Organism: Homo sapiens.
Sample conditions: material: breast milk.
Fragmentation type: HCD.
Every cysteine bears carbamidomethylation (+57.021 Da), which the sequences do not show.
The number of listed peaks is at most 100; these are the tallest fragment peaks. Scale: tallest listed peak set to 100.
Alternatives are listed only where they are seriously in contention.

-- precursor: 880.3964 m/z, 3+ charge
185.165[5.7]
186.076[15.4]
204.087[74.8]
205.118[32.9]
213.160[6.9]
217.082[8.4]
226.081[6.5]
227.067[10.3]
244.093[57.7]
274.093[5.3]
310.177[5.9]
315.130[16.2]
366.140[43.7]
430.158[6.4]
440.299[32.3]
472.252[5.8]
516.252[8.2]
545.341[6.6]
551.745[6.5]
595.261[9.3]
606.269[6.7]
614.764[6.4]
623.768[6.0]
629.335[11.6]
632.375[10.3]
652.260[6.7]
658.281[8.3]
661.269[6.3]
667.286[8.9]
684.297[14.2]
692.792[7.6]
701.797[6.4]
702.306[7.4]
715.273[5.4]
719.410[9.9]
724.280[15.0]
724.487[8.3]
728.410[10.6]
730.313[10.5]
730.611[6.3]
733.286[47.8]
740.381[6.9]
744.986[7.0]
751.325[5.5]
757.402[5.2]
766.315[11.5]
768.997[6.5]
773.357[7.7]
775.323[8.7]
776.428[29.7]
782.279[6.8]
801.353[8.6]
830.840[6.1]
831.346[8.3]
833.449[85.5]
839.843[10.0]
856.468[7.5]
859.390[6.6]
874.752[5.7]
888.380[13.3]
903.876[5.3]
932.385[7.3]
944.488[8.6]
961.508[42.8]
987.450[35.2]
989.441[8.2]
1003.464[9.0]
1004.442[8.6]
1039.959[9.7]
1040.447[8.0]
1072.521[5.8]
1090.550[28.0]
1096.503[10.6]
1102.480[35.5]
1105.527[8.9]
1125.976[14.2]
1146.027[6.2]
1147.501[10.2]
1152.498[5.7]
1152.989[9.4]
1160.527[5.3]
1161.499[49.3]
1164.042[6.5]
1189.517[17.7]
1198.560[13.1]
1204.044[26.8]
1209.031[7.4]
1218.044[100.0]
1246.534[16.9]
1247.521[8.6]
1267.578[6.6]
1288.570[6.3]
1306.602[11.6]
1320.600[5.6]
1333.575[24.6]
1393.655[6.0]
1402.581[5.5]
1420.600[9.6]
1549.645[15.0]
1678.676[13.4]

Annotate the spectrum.
205.12 is y2, 545.34 is y5, 632.38 is y6, 719.41 is y7, 776.43 is y8, 833.45 is y9, 961.51 is y10, 1090.55 is y11, 1393.66 is y14, 1105.53 is y23 2+, 1198.56 is y25 2+, 244.09 is b2, 315.13 is b3, 430.16 is b4, 730.31 is b7, 801.35 is b8, 888.38 is b9, 987.45 is b10, 1102.48 is b11, 551.75 is b11 2+, 1189.52 is b12, 595.26 is b12 2+, 1246.53 is b13, 623.77 is b13 2+, 1333.58 is b14, 667.29 is b14 2+, 1420.60 is b15, 1549.65 is b16, 775.32 is b16 2+, 1678.68 is b17, 839.84 is b17 2+, 903.88 is b18 2+, 932.39 is b19 2+, 1125.98 is b23 2+, 1161.50 is b24 2+, 1218.04 is b25 2+, 1267.58 is b26 2+, 944.49 is y10-NH3, 472.25 is y10-H2O 2+, 1096.50 is y23-H2O 2+, 226.08 is b2-H2O, 227.07 is b2-NH3, 614.76 is b13-H2O 2+, 658.28 is b14-H2O 2+, 1402.58 is b15-H2O, 701.80 is b15-H2O 2+, 766.32 is b16-H2O 2+, 830.84 is b17-H2O 2+, 1152.50 is b24-H2O 2+, 1152.99 is b24-NH3 2+, 1209.03 is b25-H2O 2+, 773.36 is a8, 185.17 is int LV-CO, 213.16 is int LV, 217.08 is int SE, 440.30 is int RALV, 831.35 is b17-H2O 2+ 13C

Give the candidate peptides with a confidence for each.
DQADGSRASVDSGSSEEQGGSSRALVS
Chance of being right: 0.99